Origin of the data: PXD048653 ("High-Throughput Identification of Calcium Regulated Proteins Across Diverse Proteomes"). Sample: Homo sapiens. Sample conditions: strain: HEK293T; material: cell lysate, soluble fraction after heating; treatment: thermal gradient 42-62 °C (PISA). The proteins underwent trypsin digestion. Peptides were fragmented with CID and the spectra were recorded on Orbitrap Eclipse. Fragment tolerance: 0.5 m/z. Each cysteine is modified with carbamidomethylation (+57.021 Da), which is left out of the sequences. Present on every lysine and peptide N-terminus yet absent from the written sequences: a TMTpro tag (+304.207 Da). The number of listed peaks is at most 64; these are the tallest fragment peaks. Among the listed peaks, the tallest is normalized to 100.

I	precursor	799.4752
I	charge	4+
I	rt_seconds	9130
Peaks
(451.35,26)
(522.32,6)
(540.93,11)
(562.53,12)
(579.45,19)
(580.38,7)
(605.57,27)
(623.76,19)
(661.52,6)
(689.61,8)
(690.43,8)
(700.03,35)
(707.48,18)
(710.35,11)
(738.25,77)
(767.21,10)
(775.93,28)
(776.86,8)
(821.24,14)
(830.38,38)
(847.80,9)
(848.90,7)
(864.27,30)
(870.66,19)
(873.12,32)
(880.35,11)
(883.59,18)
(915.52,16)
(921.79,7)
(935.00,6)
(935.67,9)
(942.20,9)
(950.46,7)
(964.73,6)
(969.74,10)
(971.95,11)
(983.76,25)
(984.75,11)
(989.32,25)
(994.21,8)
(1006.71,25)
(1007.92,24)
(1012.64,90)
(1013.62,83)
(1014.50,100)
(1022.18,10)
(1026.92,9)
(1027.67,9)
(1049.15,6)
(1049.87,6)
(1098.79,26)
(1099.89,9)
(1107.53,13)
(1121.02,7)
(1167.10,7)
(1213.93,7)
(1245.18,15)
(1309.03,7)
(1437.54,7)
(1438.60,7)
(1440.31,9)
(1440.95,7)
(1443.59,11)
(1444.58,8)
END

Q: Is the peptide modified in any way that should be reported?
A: Negative.

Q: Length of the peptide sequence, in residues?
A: Length: 16 residues.

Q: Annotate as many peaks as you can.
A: 451.35 -> y1 +K; 579.45 -> y2 +Q; 707.48 -> y3 +Q; 870.66 -> y4 +Y; 983.76 -> y5 +L; 1098.79 -> y6 +D; 1213.93 -> y7 +D; 880.35 -> y9++ +KL; 540.93 -> b4++; 605.57 -> b5++ +E; 700.03 -> b10+++; 738.25 -> b11+++ +D; 1245.18 -> b13++ +LY; 830.38 -> b13+++; 873.12 -> b14+++ +Q; 562.53 -> y2-NH3; 689.61 -> y3-H2O; 580.38 -> y2 M+1; 984.75 -> y5 M+1; 1099.89 -> y6 M+1

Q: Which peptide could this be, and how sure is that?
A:
- TLKEEVQKLDDLYQQK | confident